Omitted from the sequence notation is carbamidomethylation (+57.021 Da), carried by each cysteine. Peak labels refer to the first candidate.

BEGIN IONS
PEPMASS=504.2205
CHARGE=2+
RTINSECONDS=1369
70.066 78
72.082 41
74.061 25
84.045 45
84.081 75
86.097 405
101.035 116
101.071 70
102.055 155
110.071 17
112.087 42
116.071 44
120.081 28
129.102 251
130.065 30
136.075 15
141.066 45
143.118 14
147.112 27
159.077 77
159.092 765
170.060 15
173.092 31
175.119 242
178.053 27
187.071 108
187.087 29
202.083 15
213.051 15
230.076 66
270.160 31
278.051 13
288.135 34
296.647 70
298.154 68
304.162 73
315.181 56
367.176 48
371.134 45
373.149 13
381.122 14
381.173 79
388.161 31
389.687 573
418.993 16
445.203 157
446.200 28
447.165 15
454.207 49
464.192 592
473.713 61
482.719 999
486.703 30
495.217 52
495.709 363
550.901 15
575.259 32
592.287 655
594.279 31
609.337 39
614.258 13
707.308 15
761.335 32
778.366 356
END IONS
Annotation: 175.12 y1+ +R, 304.16 y2+ +E, 464.19 y3+ +C, 592.29 y4+ +K, 296.65 y4++, 778.37 y5+ +W, 389.69 y5++, 454.21 y6++ +E, 101.04 b1+ +[+43.0058]-G, 230.08 b2+ +E, 447.17 y3-NH3+, 575.26 y4-NH3+, 288.14 y4-NH3++, 761.34 y5-NH3+, 381.17 y5-NH3++, 445.20 y6-H2O++, 202.08 a2+, 388.16 a3+, 495.22 precursor-H2O++, 495.71 precursor-NH3++, 315.18 internal WK, 84.05 imm. E-H2O, 84.08 imm. K-NH3, 102.06 imm. E, 112.09 imm. R-NH3, 159.09 imm. W
Proposed sequence: [+43.0058]-GEWKCER
Est. probability: 0.85
Modifications: carbamylation on the N-terminus
Calculated mass: 1006.4291 Da
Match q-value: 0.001
Taxon: Homo sapiens
Neutral mass: 1006.426 Da
Order not shown by the fragments: none

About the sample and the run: Sample from Homo sapiens. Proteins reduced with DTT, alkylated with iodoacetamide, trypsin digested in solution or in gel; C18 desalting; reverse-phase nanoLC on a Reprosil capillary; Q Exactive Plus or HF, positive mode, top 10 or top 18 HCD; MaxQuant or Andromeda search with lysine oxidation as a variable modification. Digestion of the proteins employed trypsin. Fragmented by HCD.